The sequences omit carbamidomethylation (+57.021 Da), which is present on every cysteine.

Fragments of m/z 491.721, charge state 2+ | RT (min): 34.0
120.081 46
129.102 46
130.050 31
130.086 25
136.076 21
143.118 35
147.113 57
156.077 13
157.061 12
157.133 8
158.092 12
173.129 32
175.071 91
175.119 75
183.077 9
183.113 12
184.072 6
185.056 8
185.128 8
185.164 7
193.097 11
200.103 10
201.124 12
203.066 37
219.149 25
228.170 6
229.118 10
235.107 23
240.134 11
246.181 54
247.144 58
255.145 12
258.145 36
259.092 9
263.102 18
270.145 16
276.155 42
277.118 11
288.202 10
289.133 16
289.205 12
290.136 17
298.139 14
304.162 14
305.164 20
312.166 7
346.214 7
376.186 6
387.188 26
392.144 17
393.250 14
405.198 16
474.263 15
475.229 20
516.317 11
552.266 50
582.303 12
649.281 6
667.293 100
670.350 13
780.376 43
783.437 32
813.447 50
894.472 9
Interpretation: DSLDFEEK
P(correct): 99%
Close rivals: none
PTMs: none
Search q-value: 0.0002
Measured neutral mass: 981.427 Da
Order taken from the database: D1-S2
Matched peaks:
immonium F 120.08
y1-H2O 129.10
y1-NH3 130.09
y1 147.11
a2 175.07
b2-H2O 185.06
b2 203.07
y2-H2O 258.15
y2 276.16
b3-H2O 298.14
internal-LDF 376.19
y3-H2O 387.19
internal-DFE 392.14
y3 405.20
y4 552.27
y5-H2O 649.28
y5 667.29
y6 780.38

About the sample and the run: Conditions of this sample: organism: Metallosphaera javensis; material: whole cells; treatment: none (host monoculture). Protease: trypsin. Fragmentation by HCD; spectra measured on Orbitrap Exploris 480.